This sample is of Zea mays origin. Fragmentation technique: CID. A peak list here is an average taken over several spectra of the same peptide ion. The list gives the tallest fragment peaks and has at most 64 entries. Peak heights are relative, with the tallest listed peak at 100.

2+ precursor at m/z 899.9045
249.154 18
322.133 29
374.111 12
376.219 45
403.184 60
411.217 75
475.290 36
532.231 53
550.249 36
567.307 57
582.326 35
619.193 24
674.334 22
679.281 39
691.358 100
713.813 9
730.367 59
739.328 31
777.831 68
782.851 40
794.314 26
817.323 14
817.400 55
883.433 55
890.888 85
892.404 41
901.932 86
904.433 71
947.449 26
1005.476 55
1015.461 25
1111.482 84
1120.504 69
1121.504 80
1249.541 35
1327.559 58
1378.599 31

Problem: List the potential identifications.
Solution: SFSVEEDTSSYGVYTK
Assignment confidence: 99%

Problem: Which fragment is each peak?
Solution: precursor-H2O++ at 890.89 | y10 iso1 at 1121.50 | y3 at 411.22 | y8 at 904.43 | y10 at 1120.50 | y6 at 730.37 | y5 at 567.31 | y9 at 1005.48 | y7 at 817.40 | b5-H2O at 532.23 | y14++ at 782.85 | b6 at 679.28 | b5 at 550.25 | y11 at 1249.54 | y12 at 1378.60 | y13++ at 739.33 | b3 at 322.13 | b7 at 794.31 | internal EED at 374.11

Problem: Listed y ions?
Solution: y3, y5, y6, y7, y8, y9, y10, y11, y12, y13 and y14.

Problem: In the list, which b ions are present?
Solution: b3, b5, b6 and b7.

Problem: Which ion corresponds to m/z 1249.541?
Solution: m/z 1249.541: y11, the last 11 residues (EDTSSYGVYTK), charge 1+.